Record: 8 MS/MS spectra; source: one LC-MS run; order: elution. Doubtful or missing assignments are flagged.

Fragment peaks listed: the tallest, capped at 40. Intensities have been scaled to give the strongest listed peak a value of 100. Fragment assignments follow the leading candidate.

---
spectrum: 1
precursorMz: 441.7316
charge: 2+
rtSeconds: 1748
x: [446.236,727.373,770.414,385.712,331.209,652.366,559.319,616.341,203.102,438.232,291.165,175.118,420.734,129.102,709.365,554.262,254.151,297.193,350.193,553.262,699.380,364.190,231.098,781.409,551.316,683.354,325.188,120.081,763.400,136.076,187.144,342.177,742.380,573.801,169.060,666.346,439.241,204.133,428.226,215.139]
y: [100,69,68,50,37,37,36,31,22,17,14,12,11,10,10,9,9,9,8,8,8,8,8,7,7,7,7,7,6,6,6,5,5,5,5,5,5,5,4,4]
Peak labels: immonium F 120.081; y1-H2O 129.102; a2 203.102; y2 204.133; b2 231.098; y3 291.165; y4 438.232; y5 551.316; y6 652.366; y7-H2O 763.400; y7 781.409
Candidate: TETLFSGK
Estimated confidence: 0.99
Observed mass: 881.449 Da

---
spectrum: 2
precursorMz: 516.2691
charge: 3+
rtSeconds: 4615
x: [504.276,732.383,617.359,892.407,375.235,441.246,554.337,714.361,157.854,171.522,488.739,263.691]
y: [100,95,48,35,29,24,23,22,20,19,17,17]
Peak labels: y3 375.235; b4 441.246; y4 504.276; b5 554.337; y5 617.359; y6 732.383; y7 892.407
Candidate: QLQALTC(cam)DLESLR
Estimated confidence: 0.99
Observed mass: 1545.785 Da

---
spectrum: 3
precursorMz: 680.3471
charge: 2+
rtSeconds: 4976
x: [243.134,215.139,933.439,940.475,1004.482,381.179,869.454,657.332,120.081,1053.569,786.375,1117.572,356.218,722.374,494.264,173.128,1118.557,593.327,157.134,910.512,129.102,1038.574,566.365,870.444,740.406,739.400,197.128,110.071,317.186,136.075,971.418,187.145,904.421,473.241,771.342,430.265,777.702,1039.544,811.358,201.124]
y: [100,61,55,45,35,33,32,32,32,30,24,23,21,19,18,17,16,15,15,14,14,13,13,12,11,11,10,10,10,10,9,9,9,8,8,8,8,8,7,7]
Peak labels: immonium F 120.081; y1-H2O 129.102; immonium Y 136.075; a2 215.139; b2 243.134; b3 356.218; y3 381.179; y4-CH4SO 430.265; y4 494.264; y5-CH4SO 593.327; y5 657.332; y6-CH4SO 722.374; y6 786.375; y7 933.439; y8-CH4SO 940.475; y8 1004.482; y9-CH4SO 1053.569; y9 1117.572
Candidate: LELAFEYLM(ox)SK
Estimated confidence: 0.99
Observed mass: 1358.680 Da

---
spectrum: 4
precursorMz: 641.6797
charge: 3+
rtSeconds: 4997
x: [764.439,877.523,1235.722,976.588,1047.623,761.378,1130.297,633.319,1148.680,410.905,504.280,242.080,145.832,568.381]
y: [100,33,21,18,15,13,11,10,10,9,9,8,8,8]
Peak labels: y6 764.439; y7 877.523; y8 976.588; y9 1047.623; y10 1148.680; y11 1235.722
Candidate: DSLGSDISTAVIPHELIR
Estimated confidence: 0.90
Observed mass: 1922.017 Da

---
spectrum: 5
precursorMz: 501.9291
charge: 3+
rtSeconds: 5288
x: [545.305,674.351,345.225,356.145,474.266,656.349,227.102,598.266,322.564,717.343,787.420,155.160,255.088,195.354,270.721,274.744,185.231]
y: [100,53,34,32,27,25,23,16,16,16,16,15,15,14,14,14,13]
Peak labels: PE internal 227.102; y3 345.225; PEE internal 356.145; y4 474.266; y5 545.305; y6 674.351; b6 717.343; y7 787.420
Candidate: IFTPEELEAEIGR
Estimated confidence: 0.90
Observed mass: 1502.765 Da

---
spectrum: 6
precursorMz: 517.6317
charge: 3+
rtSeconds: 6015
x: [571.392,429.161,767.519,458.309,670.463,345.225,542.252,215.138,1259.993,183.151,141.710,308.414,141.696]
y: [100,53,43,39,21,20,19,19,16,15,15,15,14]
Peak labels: a2 215.138; y3 345.225; PDTD internal 429.161; y4 458.309; y5 571.392; y6 670.463; y7 767.519
Candidate: IEPDTDLPVLLLGR
Estimated confidence: 0.90
Observed mass: 1549.873 Da

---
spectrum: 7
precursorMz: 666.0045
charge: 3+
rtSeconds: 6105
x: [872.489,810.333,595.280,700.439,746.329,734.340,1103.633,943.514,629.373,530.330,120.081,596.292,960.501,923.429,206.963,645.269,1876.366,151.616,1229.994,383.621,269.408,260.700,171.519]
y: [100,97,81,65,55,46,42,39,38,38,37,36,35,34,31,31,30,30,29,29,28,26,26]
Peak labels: b7 734.340; y7-CH4SO 746.329; y7 810.333; y8 923.429; b9 960.501
Candidate: TASDLM(ox)VLLLLGDESM(ox)QK
Estimated confidence: 0.60
Observed mass: 1994.992 Da

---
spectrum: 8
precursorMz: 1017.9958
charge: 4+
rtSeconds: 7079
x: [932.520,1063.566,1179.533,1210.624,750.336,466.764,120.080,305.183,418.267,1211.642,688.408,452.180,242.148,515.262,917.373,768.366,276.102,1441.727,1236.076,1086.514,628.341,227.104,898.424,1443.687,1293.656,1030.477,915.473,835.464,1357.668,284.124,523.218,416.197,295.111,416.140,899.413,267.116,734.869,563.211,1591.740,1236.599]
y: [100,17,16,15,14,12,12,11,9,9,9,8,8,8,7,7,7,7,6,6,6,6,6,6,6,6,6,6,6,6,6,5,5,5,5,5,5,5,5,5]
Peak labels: immonium F 120.080; PE internal 227.104; LQ internal 242.148; M(ox)F-CO internal 267.116; QM(ox) internal 276.102; b3 284.124; M(ox)F internal 295.111; y3 305.183; GDQD internal 416.140; y4 418.267; b5-H2O 452.180; y9^2+ 466.764; PFGNV internal 515.262; b6-H2O 523.218; y7 688.408; b8-H2O 750.336; b8 768.366; y8 835.464; b16^2+ 898.424; y9 932.520; y10 1063.566; b21^2+ 1179.533; y11 1210.624; b22^2+ 1236.076; y12 1357.668; b13 1441.727
Candidate: EGPEGANLFIYHLPQEFGDQDILQM(ox)FMPFGNVISAK
Estimated confidence: 0.90
Observed mass: 4067.954 Da

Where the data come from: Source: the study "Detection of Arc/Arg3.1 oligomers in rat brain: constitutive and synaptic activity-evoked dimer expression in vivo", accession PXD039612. Sample origin: Rattus norvegicus. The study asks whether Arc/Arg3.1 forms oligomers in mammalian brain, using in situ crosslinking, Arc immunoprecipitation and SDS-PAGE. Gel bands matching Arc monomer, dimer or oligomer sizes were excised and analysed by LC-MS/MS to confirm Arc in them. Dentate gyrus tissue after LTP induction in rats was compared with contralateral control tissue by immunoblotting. Enzyme used for proteolysis: trypsin. Acquisition: HCD on Orbitrap Exploris 480.